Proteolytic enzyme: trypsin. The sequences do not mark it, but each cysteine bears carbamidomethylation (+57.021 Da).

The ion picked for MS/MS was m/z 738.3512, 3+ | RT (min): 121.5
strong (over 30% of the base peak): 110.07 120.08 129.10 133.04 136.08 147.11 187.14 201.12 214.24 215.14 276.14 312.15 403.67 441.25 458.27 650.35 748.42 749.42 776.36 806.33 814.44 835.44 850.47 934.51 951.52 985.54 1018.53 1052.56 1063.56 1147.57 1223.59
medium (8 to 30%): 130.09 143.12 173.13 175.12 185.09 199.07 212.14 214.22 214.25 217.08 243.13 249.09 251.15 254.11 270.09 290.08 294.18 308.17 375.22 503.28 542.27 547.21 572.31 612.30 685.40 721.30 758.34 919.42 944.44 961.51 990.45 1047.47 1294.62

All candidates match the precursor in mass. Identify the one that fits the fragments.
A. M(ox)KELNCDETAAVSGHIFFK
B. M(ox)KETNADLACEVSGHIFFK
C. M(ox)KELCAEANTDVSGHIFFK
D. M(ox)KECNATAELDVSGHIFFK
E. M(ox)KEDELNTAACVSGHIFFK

M(ox)KETNADLACEVSGHIFFK, labeled B. b and y ion matches: 8 for A, 15 for B, 7 for C, 7 for D and 7 for E.

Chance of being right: 99%
Identified fragments:
* 110.07 = imm H
* 120.08 = imm F
* 129.10 = y(1)-H2O
* 130.09 = y(1)-NH3
* 133.04 = imm C(cam)
* 147.11 = y(1)
* 212.14 = b(2)-CH4SO
* 276.14 = b(2)
* 294.18 = y(2)
* 308.17 = internal-GHI
* 403.67 = b(7)++
* 441.25 = y(3)
* 612.30 = y(10)++
* 748.42 = y(6)
* 806.33 = b(7)
* 835.44 = y(7)
* 919.42 = b(8)
* 934.51 = y(8)
* 990.45 = b(9)
* 1063.56 = y(9)
* 1223.59 = y(10)
* 1294.62 = y(11)